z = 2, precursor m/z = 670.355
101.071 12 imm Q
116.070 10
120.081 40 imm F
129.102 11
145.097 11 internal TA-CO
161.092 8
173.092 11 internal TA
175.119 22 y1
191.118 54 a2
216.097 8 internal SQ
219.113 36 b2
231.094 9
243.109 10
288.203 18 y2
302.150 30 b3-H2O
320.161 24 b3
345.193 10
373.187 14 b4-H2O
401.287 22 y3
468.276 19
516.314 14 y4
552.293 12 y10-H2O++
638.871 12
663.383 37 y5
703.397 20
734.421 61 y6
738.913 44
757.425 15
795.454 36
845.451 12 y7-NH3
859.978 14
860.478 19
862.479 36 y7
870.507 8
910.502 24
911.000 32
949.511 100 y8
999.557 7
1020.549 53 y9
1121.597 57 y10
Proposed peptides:
1. AFTASQAFDLLR - 0.99
Elemental formula: C61H94N16O18; Theoretical neutral mass: 1338.6932 Da; Backbone bonds with an ion: 10 of 11; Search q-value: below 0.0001; Protein: DNA polymerase III delta' subunit (Amuc_0612, B2UPH2); Location: 2-13; Organism: Akkermansia muciniphila; Precursor neutral mass: 1338.695 Da; Order taken from the database: A1-F2

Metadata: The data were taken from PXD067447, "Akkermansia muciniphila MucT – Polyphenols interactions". Sampled organism(s): Akkermansia muciniphila ATCC BAA-835. Sample details: strain: MucT (ATCC BAA-835); material: cells; medium: basal medium; treatment: vehicle control; time: 12 h. Digested with trypsin. Instrument: Orbitrap Exploris 480; fragmentation: HCD.